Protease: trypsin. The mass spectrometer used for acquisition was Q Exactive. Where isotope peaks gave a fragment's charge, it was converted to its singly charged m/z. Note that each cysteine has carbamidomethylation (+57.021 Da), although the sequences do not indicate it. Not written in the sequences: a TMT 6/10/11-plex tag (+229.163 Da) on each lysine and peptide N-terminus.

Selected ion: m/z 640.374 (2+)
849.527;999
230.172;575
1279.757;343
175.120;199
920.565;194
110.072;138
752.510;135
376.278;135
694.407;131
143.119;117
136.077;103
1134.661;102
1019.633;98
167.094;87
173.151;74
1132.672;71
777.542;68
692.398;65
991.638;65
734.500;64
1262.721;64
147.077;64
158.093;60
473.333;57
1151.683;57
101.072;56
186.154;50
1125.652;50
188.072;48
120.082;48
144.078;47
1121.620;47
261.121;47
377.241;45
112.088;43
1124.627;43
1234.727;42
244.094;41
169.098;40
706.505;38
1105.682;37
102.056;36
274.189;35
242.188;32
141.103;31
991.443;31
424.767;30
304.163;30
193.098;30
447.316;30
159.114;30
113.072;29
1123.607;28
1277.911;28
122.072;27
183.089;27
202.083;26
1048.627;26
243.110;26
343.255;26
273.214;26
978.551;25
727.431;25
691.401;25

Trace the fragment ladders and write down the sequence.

The neutral mass calculated from the precursor m/z 640.374 and charge 2+ is 1278.733 Da.

b series, N-terminal end first, starting from the mass of a proton (1.007):
b1 377.241: +376.234 = F with the terminal +229.16
b2 734.500: +357.259 = K(+229.16)
b3 849.527: +115.027 = D
b4 920.565: +71.038 = A
b5 1019.633: +99.068 = V
Delta mass, final b ion to full peptide (MH+ minus water): 242.10 = possibly N + Q (order not shown)

Partial sequence: FKDAV<gap 242.10>.

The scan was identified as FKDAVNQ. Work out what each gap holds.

NQ weighs 242.102, for the gap of 242.10.
The peptide's calculated mass is 1278.734 Da.

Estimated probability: 95%
Annotated peaks: 101.07 [imm. Q], 120.08 [imm. F], 147.08 [y1], 230.17 [whole tag], 243.11 [y2-H2O], 244.09 [y2-NH3], 261.12 [y2], 377.24 [b1], 706.51 [a2], 734.50 [b2], 849.53 [b3], 920.57 [b4], 991.64 [a5], 1019.63 [b5]